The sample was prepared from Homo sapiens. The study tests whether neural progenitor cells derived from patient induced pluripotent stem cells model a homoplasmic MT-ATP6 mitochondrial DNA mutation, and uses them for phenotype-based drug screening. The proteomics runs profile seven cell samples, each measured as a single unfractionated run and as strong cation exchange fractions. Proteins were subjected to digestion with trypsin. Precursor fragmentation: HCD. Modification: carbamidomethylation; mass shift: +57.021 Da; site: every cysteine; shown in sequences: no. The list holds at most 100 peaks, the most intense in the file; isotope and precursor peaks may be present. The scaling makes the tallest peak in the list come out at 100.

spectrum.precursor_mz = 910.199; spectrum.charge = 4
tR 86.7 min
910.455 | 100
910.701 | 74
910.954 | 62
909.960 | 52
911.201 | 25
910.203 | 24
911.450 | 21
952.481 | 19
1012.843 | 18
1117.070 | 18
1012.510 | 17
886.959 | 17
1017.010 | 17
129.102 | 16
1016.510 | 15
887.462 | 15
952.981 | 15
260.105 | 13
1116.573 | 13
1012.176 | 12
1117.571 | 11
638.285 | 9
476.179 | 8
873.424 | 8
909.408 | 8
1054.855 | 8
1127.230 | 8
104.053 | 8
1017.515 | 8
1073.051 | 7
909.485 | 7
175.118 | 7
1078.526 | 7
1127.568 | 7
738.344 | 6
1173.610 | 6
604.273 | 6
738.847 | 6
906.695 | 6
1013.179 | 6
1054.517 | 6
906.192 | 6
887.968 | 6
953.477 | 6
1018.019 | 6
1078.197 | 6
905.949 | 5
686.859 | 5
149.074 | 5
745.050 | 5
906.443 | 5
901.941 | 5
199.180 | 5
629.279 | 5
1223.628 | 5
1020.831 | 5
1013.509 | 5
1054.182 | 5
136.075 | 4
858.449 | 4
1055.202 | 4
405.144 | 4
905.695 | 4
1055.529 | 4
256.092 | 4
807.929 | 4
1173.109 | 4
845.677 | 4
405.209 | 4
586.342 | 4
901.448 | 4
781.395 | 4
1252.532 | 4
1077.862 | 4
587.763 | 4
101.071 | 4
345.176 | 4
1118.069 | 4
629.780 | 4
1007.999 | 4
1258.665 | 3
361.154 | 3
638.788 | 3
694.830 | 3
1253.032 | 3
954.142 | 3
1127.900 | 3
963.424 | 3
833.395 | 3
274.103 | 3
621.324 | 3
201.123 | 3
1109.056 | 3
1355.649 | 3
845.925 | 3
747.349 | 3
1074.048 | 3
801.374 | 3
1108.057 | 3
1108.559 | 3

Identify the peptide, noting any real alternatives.
MQTDKPFDQTTISLQMGTNKGASQAGMLAPGTRR
Match confidence: firm

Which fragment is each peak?
101.071: imm. Q; 104.053: imm. M; 175.118: y1; 201.123: internal IS; 260.105: b2; 345.176: internal TDK; 361.154: b3; 476.179: b4; 586.342: y5; 587.763: b10-18^2; 604.273: b5; 638.285: b11-18^2; 638.788: b11-18^2 13C; 686.859: y14^2; 694.830: b12-18^2; 738.344: b13-18^2; 738.847: b13-18^2 13C; 747.349: b13^2; 807.929: y16^2; 858.449: y17^2; 886.959: y18^2; 887.462: y18^2 13C; 887.968: y18^2 13C2; 905.695: precursor-18^4; 905.949: precursor-17^4; 906.192: precursor-17^4 13C; 906.443: precursor-17^4 13C2; 906.695: precursor-17^4 13C3; 910.203: precursor^4; 910.455: precursor^4 13C; 910.701: precursor^4 13C2; 910.954: precursor^4 13C3; 952.481: y19^2; 952.981: y19^2 13C; 953.477: y19^2 13C2; 963.424: b8; 1007.999: y20-17^2; 1012.176: y29^3; 1012.510: y29^3 13C; 1012.843: y29^3 13C2; 1013.179: y29^3 13C3; 1016.510: y20^2; 1017.010: y20^2 13C; 1017.515: y20^2 13C2; 1018.019: y20^2 13C3; 1073.051: y21^2; 1108.057: y22-17^2; 1108.559: y22-17^2 13C; 1109.056: y22-17^2 13C2; 1116.573: y22^2; 1117.070: y22^2 13C; 1117.571: y22^2 13C2; 1118.069: y22^2 13C3; 1173.109: y23^2; 1173.610: y23^2 13C; 1223.628: y24^2

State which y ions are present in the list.
y1, y5, y14, y16, y17, y18, y19, y20, y21, y22, y23, y24 and y29.

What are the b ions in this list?
b2, b3, b4, b5, b8 and b13.